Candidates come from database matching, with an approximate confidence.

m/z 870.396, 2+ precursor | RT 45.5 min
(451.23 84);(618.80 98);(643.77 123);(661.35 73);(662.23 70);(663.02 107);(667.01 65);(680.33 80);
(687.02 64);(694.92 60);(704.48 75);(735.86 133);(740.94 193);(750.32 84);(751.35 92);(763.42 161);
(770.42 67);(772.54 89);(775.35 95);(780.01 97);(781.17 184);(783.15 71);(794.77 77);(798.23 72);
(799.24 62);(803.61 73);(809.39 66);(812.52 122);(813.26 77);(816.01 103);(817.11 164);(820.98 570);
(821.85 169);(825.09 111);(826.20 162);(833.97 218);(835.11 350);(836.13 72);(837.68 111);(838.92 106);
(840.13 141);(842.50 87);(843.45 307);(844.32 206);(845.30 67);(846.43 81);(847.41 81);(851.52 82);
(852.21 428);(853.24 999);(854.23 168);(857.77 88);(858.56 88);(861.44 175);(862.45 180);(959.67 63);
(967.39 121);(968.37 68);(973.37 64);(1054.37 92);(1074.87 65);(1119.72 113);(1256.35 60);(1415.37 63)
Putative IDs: {"VPQC(cam)NSSWTNDYIR": 0.99}
Chemical formula: C74H110N22O25S; Bond coverage: 7 of 13; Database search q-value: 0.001; Precursor neutral mass: 1738.777 Da; Residues the ladder does not order: Q3-S6, N10-D11, Y12-R14
Fragment ions:
- y3, 451.23
- y5, 680.33
- y6-H2O or y12-H2O^2, 763.42
- y12^2, 772.54
- y6, 781.17
- y13^2, 820.98
- precursor-H2O^2, 861.44
- y7, 967.39
- y7 13C, 968.37
- y8, 1054.37

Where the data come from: For digestion, trypsin was used. Fragmentation = CID. Low-resolution MS/MS; allow 0.5 m/z on fragment masses.